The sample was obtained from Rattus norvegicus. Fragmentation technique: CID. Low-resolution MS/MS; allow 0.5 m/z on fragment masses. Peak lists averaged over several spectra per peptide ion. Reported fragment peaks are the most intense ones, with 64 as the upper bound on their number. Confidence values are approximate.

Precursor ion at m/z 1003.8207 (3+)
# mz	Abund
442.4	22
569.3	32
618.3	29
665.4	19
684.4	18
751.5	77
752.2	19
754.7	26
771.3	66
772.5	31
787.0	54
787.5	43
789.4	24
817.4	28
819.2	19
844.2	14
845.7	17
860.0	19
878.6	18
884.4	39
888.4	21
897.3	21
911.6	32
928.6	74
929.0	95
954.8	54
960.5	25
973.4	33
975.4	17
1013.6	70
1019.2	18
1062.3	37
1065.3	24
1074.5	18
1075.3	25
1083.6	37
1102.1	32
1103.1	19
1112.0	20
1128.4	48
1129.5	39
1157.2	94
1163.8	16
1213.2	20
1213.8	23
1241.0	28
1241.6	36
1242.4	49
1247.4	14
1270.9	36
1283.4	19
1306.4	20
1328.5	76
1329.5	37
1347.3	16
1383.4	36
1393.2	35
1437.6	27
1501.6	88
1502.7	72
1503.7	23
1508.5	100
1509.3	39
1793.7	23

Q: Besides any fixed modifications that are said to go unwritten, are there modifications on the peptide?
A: No reportable modification.

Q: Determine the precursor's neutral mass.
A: The neutral mass is 3008.440 Da, from (m/z − 1.00728) × 3.

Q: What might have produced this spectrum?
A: LIKDNLFEESTFAPYIDELSDEQHR
Match probability: 0.99

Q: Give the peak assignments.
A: 569.3 -> y4; 684.4 -> y5; 751.5 -> y12^2; 754.7 -> b13^2; 771.3 -> y6; 787.0 -> y13^2; 884.4 -> y7; 928.6 -> y23^3; 954.8 -> y16^2; 973.4 -> b8; 1013.6 -> y8; 1019.2 -> y17^2; 1074.5 -> a9 or y18-18^2; 1083.6 -> y18^2; 1128.4 -> y9; 1129.5 -> y9 isotope; 1157.2 -> y19^2; 1163.8 -> b20^2; 1213.8 -> y20^2; 1241.6 -> y10; 1270.9 -> y21^2; 1328.5 -> y22^2; 1437.6 -> b12; 1501.6 -> y12; 1502.7 -> y12 isotope